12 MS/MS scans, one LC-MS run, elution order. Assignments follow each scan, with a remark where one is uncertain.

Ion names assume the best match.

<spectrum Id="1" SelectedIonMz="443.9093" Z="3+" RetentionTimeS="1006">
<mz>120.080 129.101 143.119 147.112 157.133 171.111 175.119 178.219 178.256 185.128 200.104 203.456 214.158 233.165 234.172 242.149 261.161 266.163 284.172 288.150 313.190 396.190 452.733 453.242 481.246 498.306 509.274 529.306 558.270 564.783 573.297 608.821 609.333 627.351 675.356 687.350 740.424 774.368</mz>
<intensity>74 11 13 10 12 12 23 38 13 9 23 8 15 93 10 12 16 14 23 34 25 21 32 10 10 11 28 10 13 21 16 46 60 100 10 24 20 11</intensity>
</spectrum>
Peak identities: 175.119 (y1+ +R), 288.150 (y4++ +N[Deamidated]RE), 396.190 (y6++ +TD), 452.733 (y7++ +L), 509.274 (y8++ +I), 573.297 (y9++ +Q), 608.821 (y10++ +A), 185.128 (b2+ +IA), 313.190 (b3+ +Q), 558.270 (y4-NH3+), 564.783 (y9-NH3++), 157.133 (a2+)
Call: IAQILTDN[Deamidated]RER
Certainty: probable, 95%
Close rivals: nothing close
Modifications: deamidation on N8 | Matched intensity: 30%

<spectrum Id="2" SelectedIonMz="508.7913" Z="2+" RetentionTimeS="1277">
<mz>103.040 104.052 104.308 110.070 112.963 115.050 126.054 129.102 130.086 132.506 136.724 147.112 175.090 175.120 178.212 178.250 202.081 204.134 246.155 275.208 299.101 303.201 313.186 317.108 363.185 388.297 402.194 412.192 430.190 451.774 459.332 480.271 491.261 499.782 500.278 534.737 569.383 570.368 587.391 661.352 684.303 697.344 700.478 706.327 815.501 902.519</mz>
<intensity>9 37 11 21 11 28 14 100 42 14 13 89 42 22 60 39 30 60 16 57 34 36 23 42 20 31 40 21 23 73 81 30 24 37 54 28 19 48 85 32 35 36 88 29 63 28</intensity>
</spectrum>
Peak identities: 147.112 (y1+ +K), 275.208 (y2+ +K), 388.297 (y3+ +L), 459.332 (y4+ +A), 587.391 (y5+ +Q), 700.478 (y6+ +L), 815.501 (y7+ +D), 902.519 (y8+ +S), 451.774 (y8++), 480.271 (y9++ +G), 115.050 (b2+ +GG), 202.081 (b3+ +S), 317.108 (b4+ +D), 430.190 (b5+ +L), 129.102 (y1-H2O+), 130.086 (y1-NH3+), 570.368 (y5-NH3+), 299.101 (b4-H2O+), 499.782 (parent-H2O++), 500.278 (parent-NH3++), 313.186 (int LQA)
Call: GGSDLQALKK
Certainty: secure, 99%
Close rivals: nothing close
Modifications: none | Matched intensity: 61%

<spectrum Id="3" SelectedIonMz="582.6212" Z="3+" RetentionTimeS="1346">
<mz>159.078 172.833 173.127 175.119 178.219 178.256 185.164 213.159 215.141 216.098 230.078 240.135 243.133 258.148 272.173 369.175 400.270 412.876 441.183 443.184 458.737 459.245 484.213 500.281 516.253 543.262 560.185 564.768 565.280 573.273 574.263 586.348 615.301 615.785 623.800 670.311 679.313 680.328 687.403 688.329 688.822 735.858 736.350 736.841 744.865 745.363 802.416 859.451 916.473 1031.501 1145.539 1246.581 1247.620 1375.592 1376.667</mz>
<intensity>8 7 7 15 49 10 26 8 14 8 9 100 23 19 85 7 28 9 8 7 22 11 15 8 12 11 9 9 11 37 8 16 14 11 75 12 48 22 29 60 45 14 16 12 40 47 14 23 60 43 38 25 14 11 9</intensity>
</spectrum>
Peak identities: no ion series assigned
Call: no reliable match

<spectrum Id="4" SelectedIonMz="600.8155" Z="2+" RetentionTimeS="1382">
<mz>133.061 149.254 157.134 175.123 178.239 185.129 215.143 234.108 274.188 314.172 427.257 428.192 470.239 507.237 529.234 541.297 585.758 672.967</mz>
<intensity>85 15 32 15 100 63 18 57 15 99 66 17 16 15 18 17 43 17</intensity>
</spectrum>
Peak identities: 133.061 (y1+ +N), 234.108 (y2+ +T), 185.129 (b2+ +IA), 314.172 (b3+ +E), 427.257 (b4+ +I), 529.234 (y5-H2O+), 157.134 (a2+), 428.192 (int NNQA), 470.239 (int INNQ)
Call: IAEIINNQATN
Certainty: secure, 99%
Close rivals: nothing close
Modifications: none | Matched intensity: 64% | Protein match: Allophycocyanin beta 18 subunit (apcF, M9PQW0)

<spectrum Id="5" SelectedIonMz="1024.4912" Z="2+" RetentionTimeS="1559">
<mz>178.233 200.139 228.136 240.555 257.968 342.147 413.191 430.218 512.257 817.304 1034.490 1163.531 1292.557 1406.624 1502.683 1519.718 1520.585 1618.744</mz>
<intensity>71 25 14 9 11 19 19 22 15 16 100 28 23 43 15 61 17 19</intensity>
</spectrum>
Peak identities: 1034.490 (y10+), 1163.531 (y11+ +E), 1292.557 (y12+ +Q[Deamidated]), 1406.624 (y13+ +N), 1519.718 (y14+ +L), 1618.744 (y15+ +V), 228.136 (b2+ +QV), 430.218 (b4+ +MA), 1502.683 (y14-NH3+), 342.147 (b3-NH3+), 413.191 (b4-NH3+), 512.257 (b5-NH3+), 200.139 (a2+)
Call: QVMAVLNQ[Deamidated]EPSSSSQSQAR
Certainty: favoured, 70%
Close rivals: QVMAVLN[Deamidated]QEPSSSSQSQAR - outside chance, 20%
Positional isomers that this scan does not fully resolve.
Protein match: Uncharacterized protein (I4F81_003829, A0ACC3BU13)

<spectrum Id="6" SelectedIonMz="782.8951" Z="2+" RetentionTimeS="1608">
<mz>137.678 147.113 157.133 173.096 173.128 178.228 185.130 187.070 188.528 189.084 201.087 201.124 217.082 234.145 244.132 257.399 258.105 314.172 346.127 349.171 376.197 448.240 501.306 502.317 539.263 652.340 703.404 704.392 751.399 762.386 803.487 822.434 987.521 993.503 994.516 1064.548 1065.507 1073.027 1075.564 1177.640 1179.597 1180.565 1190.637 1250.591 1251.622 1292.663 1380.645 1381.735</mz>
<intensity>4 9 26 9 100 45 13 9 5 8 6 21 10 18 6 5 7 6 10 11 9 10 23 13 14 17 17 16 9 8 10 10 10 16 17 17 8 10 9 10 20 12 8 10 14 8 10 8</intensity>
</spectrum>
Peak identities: 376.197 (y3+ +SNR), 539.263 (y4+ +Y), 652.340 (y5+ +L), 751.399 (y6+ +V), 822.434 (y7+ +A), 993.503 (y9+ +GN), 1064.548 (y10+ +A), 1179.597 (y11+ +D), 1250.591 (y12+ +A), 185.130 (b2+ +AI), 314.172 (b3+ +E), 157.133 (a2+)
Call: AIEADAGNAVLYSNR isolated at M+1
Certainty: secure, 99%
Close rivals: nothing close
Modifications: none | Matched intensity: 25% | Protein match: Uncharacterized protein (I4F81_001077, A0ACC3BKX9)

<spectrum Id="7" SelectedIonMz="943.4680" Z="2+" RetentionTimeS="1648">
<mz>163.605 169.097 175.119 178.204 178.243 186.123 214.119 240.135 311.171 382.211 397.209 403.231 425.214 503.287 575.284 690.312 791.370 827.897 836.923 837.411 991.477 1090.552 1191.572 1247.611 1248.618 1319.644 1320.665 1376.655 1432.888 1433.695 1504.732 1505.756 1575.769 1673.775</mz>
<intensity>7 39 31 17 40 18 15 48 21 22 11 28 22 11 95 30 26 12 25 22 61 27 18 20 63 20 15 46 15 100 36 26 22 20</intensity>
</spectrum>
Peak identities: 175.119 (y1+ +R), 403.231 (y3+ +LD), 575.284 (y5+ +GD), 690.312 (y6+ +N[Deamidated]), 791.370 (y7+ +T), 991.477 (y9+ +SL), 1090.552 (y10+ +V), 1191.572 (y11+ +T), 1248.618 (y12+ +G), 1319.644 (y13+ +A), 1376.655 (y14+ +G), 1433.695 (y15+ +G), 1504.732 (y16+ +A), 1575.769 (y17+ +A), 836.923 (y18++ +P), 214.119 (b3+ +AAA), 311.171 (b4+ +P), 382.211 (b5+ +A), 827.897 (y18-H2O++), 186.123 (a3+), 169.097 (int AP), 240.135 (int AAP), 425.214 (int PAAGGA)
Call: AAAPAAGGAGTVSLTN[Deamidated]GDLDR
Certainty: secure, 99%
Close rivals: nothing close
Modifications: deamidation on N16 | Matched intensity: 80% | Protein match: Uncharacterized protein (I4F81_003711, A0ACC3BUI7)

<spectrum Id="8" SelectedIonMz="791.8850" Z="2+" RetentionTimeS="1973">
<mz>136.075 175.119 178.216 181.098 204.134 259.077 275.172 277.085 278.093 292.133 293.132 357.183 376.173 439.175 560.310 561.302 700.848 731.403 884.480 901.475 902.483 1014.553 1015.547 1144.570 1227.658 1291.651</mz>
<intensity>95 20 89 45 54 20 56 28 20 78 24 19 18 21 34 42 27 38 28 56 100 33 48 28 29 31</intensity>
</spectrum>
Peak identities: 204.134 (y2+ +GK), 275.172 (y3+ +A), 560.310 (y6+ +GDL), 901.475 (y10+), 1014.553 (y11+ +I), 292.133 (b2+ +YQ), 700.848 (y14-H2O++), 259.077 (int M[Oxidation]E-H2O), 277.085 (int M[Oxidation]E), 136.075 (immonium Y), 902.483 (y10+ M+1)
Call: YQM[Oxidation]EIGNGLGDLAGK isolated at M+1
Certainty: probable, 90%
Close rivals: nothing close
Modifications: oxidation on M3 | Matched intensity: 54% | Protein match: Uncharacterized protein (I4F81_007035, A0ACC3C3F5)

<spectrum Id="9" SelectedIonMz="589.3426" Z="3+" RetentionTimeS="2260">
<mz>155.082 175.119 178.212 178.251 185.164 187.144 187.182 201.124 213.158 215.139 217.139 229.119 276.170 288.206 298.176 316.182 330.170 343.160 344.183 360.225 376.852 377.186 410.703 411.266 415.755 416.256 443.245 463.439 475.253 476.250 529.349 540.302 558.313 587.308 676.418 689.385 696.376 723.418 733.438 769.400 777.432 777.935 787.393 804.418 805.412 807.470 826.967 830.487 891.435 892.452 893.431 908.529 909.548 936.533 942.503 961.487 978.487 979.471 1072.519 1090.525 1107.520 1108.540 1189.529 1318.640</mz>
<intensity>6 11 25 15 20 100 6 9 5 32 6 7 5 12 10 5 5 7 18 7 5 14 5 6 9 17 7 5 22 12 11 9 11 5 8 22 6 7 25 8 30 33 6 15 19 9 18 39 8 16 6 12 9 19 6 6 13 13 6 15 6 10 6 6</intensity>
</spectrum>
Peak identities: 175.119 (y1+ +R), 416.256 (y3+ +LQ), 529.349 (y4+ +L), 676.418 (y5+ +F), 733.438 (y6+ +G), 830.487 (y7+ +P), 415.755 (y7++), 777.432 (y13++), 826.967 (y14++ +V), 213.158 (b2+ +IV), 807.470 (b7+), 936.533 (b8+ +E), 942.503 (y8-NH3+), 723.418 (b13-H2O++), 185.164 (a2+), 908.529 (a8+), 777.935 (y13++ M+1)
Call: IVNRPINEPGFLLQR
Certainty: secure, 99%
Close rivals: nothing close
Modifications: none | Matched intensity: 33%

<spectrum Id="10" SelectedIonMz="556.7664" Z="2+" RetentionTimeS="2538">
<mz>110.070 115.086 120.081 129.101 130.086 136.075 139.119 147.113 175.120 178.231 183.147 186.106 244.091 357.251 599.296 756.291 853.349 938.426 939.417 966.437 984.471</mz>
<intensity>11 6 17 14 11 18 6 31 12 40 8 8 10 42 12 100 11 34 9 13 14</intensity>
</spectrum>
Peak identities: 147.113 (y1+ +K), 357.251 (y3+ +PL), 984.471 (y8+), 244.091 (b3+ +AGD), 756.291 (b7+), 853.349 (b8+ +P), 966.437 (b9+ +L), 129.101 (y1-H2O+), 130.086 (y1-NH3+), 938.426 (a9+), 120.081 (immonium F)
Call: AGDLDFDPLK with a sodium ion in place of a proton (+21.982 Da); the site is not settled
Certainty: probable, 90%
Close rivals: nothing close
Protein match: Uncharacterized protein (I4F81_008238, A0ACC3C6D4)

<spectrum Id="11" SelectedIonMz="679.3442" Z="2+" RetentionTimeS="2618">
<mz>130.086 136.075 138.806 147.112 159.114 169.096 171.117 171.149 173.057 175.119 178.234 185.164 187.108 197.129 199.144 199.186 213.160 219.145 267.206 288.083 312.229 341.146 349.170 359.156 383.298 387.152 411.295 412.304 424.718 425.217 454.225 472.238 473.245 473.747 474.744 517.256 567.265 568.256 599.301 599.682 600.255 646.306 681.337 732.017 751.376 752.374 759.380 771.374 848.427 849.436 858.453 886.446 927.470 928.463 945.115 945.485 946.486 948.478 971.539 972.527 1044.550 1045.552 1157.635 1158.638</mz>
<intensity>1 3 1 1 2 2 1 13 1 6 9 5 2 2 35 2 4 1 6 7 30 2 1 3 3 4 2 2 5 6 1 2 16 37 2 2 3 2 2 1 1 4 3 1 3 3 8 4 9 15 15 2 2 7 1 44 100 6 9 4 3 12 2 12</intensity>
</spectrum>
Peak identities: 175.119 (y1+ +R), 517.256 (y4+ +MNP), 646.306 (y5+ +E), 759.380 (y6+ +I), 858.453 (y7+ +V), 971.539 (y8+ +I), 173.057 (b2+ +N[Deamidated]G), 288.083 (b3+ +D), 387.152 (b4+ +V), 599.301 (b6+ +IV), 359.156 (a4+)
Call: N[Deamidated]GDVIVIEMNPR
Certainty: probable, 85%
Close rivals: nothing close
Modifications: deamidation on N1 | Matched intensity: 12% | Protein match: Uncharacterized protein (I4F81_009660, A0ACC3CA78)

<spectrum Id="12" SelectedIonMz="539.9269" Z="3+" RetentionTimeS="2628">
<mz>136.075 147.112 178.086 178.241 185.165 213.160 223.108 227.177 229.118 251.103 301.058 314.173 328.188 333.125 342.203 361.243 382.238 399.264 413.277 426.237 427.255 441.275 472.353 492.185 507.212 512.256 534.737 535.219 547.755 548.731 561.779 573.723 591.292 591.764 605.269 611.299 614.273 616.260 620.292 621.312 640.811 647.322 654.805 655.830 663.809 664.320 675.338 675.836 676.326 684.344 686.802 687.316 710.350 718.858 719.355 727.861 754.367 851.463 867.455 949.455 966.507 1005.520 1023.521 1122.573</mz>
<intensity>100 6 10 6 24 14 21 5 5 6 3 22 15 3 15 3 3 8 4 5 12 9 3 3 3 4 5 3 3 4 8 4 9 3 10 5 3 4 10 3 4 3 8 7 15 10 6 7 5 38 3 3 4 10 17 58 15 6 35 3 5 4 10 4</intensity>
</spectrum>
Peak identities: no ion series assigned
Call: not identified

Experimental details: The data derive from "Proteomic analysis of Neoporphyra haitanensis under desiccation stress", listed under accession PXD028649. Derived from Pyropia haitanensis. The study asks how the intertidal red alga Neoporphyra haitanensis responds at the protein level to desiccation and rehydration cycling. Thalli were air-dried to set relative water contents and then rehydrated. These runs compare fully hydrated thalli with thalli dried to 5% relative water content, using label-free proteomics. Sample conditions: material: thalli; treatment: desiccation to 5% relative water content. The protein sample was treated with trypsin for digestion. Fragmentation was carried out by HCD, with Orbitrap Fusion Lumos as the instrument.